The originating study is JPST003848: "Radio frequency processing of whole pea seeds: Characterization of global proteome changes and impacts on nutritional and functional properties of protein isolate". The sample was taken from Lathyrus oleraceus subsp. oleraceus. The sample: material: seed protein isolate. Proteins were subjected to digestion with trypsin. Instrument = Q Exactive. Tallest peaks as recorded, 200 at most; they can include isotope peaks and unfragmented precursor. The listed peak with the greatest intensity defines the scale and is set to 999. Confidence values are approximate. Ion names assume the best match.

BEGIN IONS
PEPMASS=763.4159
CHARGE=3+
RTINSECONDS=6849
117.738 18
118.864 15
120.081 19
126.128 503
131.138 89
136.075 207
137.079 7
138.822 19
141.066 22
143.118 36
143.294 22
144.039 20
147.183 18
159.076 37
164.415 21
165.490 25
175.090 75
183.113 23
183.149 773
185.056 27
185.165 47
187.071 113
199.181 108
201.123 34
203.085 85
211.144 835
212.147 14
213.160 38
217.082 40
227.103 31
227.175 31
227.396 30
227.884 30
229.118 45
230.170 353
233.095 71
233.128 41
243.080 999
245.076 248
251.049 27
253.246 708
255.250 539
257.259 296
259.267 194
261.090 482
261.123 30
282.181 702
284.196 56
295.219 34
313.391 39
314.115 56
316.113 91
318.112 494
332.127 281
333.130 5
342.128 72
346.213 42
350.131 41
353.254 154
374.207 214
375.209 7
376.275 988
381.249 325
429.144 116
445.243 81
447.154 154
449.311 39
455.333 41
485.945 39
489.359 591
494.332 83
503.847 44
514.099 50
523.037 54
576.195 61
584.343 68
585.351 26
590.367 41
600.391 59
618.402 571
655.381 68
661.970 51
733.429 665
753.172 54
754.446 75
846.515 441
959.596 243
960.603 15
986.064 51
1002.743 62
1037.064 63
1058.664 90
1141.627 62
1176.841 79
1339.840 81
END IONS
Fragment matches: 376.28 is y1 +K(tmt) | 489.36 is y2 +L | 618.40 is y3 +E | 733.43 is y4 +D | 846.52 is y5 +I | 959.60 is y6 +L | 1058.66 is y7 +V | 1339.84 is y10 +PIA | 261.09 is b2 +(ac)-SM | 332.13 is b3 +A | 447.15 is b4 +D | 576.20 is b5 +E | 600.39 is y3-H2O | 243.08 is b2-H2O | 314.12 is b3-H2O | 429.14 is b4-H2O | 233.10 is a2 | 159.08 is int AD-CO | 175.09 is int MA-CO | 183.15 is int PL-CO | 185.17 is int VL-CO | 187.07 is int AD | 199.18 is int LI-CO | 201.12 is int ID-CO | 203.09 is int MA | 211.14 is int PL | 213.16 is int VL | 217.08 is int DE-CO | 227.10 is int EP | 227.18 is int LI | 229.12 is int ID | 233.13 is int YP-CO | 245.08 is int DE | 261.12 is int YP | 282.18 is int PIA | 284.20 is int IAV | 316.11 is int ADE | 318.11 is int MAD | 342.13 is int DEP | 374.21 is int PLY | 381.25 is int PIAV | 445.24 is int YPIA | 494.33 is int PIAVL | 584.34 is int PLYPI | 655.38 is int PLYPIA | 136.08 is immonium Y | 230.17 is tag ion | 126.13 is tag reporter | 131.14 is tag reporter | 137.08 is immonium Y isotope | 212.15 is int PL isotope | 333.13 is b3 isotope | 375.21 is int PLY isotope | 585.35 is int PLYPI isotope | 960.60 is y6 isotope
Assignment: (ac)-SMADEPLYPIAVLIDELK(tmt), probability 0.99
Mods: acetylation on the N-terminus and a TMT 6/10/11-plex tag on K18
Intensity explained: 79%
Backbone bonds with an ion: 12 of 17
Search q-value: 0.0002
Species: Pisum sativum
Neutral mass: 2287.226 Da
Residues the ladder does not order: S1-M2, P6-Y8, P9-A11